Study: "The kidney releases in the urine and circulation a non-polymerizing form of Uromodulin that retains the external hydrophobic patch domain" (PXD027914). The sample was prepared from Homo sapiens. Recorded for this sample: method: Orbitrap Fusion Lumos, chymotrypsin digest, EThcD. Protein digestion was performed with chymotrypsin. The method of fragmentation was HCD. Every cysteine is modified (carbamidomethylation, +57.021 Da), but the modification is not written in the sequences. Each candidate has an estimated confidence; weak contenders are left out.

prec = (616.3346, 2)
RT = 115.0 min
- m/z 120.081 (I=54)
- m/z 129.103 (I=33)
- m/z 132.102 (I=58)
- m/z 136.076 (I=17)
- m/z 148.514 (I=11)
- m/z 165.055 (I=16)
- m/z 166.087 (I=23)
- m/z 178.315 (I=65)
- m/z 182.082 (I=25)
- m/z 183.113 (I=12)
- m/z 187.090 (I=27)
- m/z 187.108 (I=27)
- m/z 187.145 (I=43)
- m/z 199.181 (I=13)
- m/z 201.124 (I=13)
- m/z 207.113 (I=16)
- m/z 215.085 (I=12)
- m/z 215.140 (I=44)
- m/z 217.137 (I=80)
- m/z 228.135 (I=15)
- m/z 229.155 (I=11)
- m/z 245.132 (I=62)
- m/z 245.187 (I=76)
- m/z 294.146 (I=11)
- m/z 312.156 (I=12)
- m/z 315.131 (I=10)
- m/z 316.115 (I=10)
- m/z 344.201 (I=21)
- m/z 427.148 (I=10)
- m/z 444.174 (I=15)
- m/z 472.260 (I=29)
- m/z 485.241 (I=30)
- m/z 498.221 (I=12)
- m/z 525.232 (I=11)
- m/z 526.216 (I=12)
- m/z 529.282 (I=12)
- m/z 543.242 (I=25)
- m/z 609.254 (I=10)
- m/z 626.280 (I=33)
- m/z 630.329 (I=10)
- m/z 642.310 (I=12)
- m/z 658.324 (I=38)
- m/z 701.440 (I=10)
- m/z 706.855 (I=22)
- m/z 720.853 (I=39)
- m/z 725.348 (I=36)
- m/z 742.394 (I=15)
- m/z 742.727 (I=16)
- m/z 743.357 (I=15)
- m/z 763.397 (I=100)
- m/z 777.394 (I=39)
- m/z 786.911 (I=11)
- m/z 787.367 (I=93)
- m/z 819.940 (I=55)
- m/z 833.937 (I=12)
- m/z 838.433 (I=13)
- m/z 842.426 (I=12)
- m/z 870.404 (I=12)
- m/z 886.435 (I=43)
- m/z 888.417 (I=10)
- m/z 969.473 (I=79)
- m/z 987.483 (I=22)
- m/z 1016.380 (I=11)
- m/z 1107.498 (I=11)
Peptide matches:
* MIVQGEEVTLL (99%)
Mods: none
Formula: C54H94N12O18S
Theoretical neutral mass: 1230.6530 Da
Mass error: +1.4 ppm
Share of listed intensity explained: 38%
Bonds covered: 9 of 10
From protein: Collagen alpha-1(XV) chain (COL15A1, P39059)
Protein's organism: Homo sapiens
Observed mass: 1230.655 Da
Cleavage: one end was not made by the enzyme
Fragment ions:
b7	787.367
a2	217.137
b9-H2O	969.473
y2	245.187
b2	245.132
y1	132.102
b8	886.435
b6	658.324
b4	472.260
b9	987.483
b3	344.201
internal-QGEE	444.174
y7-H2O	742.394
b5	529.282
internal-QGE	315.131
internal-GEE	316.115
a6	630.329